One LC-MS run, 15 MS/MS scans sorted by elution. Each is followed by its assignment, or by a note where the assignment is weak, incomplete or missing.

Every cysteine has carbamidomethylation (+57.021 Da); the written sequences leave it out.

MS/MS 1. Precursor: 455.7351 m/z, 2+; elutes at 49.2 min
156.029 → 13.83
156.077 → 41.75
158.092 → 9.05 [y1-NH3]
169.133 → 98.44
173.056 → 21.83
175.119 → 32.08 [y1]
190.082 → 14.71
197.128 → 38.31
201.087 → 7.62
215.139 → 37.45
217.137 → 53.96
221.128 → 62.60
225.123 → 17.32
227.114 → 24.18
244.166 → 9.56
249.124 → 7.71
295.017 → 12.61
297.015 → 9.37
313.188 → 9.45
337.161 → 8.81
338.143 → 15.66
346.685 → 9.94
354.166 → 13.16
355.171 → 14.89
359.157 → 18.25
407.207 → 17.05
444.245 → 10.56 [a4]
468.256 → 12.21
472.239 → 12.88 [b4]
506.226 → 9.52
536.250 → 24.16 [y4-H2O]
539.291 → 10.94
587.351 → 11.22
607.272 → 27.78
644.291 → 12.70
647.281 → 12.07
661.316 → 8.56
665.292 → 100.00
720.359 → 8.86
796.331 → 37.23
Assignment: DKIDYTR, doubtful

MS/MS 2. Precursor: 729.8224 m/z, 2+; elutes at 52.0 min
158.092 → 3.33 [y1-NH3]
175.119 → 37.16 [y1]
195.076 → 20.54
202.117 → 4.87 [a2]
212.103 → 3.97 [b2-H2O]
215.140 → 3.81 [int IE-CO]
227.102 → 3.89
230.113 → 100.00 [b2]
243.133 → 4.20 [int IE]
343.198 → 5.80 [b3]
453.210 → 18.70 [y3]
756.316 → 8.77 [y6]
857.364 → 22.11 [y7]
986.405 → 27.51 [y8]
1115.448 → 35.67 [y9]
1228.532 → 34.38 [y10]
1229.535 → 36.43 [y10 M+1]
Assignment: TQIEETTSDYDR at M+1, fairly confident
Matched intensity: 93%

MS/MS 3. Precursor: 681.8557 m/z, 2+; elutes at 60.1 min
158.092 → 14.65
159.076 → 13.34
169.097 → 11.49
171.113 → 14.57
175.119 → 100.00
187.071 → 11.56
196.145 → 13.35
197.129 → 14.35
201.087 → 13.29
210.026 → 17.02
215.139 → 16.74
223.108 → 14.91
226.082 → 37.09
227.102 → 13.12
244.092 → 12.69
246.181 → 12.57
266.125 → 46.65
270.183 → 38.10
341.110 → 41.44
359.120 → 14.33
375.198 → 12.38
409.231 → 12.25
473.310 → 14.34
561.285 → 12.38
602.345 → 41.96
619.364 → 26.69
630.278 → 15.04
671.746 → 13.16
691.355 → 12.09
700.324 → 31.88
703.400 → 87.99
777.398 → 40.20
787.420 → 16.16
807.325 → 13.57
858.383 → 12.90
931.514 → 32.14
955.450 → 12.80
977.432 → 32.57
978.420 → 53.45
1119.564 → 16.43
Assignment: none found

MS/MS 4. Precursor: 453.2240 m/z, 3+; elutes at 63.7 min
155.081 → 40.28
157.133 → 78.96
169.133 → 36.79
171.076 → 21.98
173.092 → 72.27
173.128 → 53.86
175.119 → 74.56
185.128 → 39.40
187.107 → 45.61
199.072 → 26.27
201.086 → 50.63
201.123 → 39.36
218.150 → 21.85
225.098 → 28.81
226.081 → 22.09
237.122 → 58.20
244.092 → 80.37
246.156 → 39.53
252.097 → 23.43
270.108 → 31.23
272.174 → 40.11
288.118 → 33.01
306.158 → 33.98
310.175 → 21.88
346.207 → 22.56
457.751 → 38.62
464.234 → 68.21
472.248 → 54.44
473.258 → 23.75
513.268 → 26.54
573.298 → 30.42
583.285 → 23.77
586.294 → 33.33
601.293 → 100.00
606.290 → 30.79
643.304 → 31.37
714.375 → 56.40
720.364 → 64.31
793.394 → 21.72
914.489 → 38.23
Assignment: unknown

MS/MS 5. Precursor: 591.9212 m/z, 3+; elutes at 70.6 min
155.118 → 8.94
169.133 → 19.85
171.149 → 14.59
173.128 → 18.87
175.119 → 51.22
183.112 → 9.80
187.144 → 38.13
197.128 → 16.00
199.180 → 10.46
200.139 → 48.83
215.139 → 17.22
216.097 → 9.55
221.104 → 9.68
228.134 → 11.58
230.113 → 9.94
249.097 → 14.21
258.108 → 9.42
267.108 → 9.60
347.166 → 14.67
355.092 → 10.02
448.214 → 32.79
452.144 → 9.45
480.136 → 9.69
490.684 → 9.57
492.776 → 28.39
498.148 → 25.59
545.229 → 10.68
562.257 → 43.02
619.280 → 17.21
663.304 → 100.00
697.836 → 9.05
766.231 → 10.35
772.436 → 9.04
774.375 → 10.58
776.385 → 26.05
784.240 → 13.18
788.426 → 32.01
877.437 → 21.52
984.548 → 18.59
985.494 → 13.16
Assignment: none found

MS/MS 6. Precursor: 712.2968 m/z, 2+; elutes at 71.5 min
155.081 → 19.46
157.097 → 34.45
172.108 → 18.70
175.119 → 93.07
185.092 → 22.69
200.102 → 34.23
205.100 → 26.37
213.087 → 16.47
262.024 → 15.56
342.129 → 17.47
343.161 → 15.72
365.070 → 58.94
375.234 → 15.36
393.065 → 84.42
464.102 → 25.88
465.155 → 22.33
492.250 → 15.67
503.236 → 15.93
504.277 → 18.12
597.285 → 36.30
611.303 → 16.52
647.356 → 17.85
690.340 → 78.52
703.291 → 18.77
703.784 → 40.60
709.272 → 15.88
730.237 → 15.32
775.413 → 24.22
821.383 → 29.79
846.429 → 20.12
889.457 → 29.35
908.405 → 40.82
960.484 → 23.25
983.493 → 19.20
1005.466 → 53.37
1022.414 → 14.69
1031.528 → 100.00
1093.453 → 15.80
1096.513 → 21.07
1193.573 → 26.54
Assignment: not identified

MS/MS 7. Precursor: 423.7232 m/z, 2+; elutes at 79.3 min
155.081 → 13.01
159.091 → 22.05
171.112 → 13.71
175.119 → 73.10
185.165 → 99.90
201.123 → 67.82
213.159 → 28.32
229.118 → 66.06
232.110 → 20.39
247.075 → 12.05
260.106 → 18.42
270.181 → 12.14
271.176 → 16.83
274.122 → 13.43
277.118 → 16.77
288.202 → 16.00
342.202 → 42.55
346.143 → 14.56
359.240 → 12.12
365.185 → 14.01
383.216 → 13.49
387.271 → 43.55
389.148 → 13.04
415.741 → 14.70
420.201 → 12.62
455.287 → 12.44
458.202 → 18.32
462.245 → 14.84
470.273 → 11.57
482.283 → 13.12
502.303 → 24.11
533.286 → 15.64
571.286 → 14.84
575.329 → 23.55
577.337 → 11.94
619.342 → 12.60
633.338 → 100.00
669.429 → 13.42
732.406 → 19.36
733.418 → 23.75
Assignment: none found

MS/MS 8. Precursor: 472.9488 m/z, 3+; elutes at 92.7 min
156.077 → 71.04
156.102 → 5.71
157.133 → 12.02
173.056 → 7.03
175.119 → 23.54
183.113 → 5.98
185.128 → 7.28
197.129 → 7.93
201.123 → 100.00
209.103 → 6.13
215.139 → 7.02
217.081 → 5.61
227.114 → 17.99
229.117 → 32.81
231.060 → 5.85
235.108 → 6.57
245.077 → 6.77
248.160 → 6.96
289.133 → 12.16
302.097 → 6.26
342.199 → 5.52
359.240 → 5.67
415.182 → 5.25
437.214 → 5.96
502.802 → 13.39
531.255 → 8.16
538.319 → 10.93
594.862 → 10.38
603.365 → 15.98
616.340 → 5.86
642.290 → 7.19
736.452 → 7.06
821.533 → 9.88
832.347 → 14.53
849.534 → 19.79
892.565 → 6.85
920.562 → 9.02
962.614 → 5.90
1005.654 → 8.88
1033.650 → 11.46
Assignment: unknown

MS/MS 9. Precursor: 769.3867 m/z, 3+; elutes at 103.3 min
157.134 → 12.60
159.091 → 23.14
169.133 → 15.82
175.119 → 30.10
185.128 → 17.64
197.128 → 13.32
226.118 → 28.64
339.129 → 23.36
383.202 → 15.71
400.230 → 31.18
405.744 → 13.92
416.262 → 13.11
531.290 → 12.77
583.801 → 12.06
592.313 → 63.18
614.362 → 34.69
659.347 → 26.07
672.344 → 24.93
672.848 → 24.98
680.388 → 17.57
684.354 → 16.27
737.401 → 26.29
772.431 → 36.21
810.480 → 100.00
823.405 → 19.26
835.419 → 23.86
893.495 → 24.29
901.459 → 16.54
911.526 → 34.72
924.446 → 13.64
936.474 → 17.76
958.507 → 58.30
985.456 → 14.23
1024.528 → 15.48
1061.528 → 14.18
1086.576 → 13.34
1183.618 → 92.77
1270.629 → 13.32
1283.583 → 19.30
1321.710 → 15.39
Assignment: not identified

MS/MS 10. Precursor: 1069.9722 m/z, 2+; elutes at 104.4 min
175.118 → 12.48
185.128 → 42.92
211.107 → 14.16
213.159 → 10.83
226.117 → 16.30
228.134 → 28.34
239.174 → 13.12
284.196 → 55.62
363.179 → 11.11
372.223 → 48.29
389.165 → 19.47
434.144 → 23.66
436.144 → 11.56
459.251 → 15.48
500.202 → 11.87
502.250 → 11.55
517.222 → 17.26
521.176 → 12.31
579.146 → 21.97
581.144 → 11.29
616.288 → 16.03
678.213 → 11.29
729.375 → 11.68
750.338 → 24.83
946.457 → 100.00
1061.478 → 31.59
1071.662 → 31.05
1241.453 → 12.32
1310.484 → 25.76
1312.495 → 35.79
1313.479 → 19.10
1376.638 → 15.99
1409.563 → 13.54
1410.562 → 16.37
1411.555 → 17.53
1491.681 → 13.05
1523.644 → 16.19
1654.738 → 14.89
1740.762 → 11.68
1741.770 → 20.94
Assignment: no reliable match
Seems to contain ions of: IAVISYDNSIDPVGACVGMR [z=2] - y1 175.12, b2 185.13, b3 284.20, y3 363.18, y7 750.34, y9 946.46, y16 1740.76

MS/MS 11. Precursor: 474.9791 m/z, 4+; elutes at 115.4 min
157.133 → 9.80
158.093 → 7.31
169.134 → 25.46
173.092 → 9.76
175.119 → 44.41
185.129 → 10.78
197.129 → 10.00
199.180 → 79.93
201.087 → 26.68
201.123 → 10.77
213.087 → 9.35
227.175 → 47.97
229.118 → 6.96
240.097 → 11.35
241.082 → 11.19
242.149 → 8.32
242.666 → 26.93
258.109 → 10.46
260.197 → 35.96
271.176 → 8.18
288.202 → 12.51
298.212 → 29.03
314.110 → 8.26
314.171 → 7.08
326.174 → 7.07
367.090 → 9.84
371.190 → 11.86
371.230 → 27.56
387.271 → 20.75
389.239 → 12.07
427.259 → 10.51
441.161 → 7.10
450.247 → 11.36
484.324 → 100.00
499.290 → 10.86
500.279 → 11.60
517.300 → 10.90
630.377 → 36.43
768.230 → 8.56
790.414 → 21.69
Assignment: no reliable match

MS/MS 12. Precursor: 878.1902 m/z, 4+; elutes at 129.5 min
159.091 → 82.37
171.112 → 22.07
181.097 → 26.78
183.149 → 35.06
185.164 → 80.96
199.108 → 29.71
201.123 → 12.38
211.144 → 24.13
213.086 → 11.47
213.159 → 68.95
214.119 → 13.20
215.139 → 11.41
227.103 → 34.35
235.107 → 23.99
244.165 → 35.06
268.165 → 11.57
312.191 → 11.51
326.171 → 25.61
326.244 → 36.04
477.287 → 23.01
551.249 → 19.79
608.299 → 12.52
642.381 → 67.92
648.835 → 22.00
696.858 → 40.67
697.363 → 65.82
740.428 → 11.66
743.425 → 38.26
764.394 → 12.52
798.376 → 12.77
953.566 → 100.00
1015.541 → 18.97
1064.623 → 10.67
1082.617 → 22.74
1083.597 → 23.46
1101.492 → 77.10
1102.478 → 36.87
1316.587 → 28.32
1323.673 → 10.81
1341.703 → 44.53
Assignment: unidentified

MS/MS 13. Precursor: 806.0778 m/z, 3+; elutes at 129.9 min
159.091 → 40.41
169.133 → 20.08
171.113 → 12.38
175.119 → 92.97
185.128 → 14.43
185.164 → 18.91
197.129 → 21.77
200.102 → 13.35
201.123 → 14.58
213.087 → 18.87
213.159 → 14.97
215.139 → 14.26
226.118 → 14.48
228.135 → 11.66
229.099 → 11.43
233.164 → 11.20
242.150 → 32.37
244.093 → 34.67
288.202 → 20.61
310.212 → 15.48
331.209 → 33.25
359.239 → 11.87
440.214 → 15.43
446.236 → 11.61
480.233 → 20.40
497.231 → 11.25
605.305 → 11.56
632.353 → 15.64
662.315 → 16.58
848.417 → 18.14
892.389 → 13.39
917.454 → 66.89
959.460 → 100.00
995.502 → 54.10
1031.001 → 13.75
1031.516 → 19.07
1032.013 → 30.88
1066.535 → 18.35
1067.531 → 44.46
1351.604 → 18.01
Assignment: no confident match

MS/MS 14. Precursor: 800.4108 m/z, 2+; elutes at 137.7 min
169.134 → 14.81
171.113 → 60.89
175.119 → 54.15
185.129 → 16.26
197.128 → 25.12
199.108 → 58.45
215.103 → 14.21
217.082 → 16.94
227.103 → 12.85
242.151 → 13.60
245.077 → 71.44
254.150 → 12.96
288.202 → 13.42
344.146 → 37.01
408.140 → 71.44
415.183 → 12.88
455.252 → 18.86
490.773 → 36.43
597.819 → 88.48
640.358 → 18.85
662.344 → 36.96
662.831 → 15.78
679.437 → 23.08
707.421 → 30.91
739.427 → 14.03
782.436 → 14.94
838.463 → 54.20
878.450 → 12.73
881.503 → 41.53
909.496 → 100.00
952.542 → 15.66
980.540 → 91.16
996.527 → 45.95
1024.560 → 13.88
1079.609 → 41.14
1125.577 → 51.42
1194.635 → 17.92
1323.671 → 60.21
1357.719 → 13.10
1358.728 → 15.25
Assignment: no confident match

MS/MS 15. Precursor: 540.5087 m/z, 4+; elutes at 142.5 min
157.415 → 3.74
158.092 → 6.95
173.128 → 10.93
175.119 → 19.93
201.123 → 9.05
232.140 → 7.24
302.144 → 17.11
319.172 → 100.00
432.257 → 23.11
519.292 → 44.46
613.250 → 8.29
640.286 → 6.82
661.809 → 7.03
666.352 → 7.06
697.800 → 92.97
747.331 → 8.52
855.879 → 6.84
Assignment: not identified

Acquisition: Species listed for the study: Alteromonas macleodii and Ruegeria pomeroyi DSS-3. Recorded for this sample: strain: DSS-3; material: cells; medium: acetate. The digest was prepared with trypsin. Measured on Orbitrap Fusion.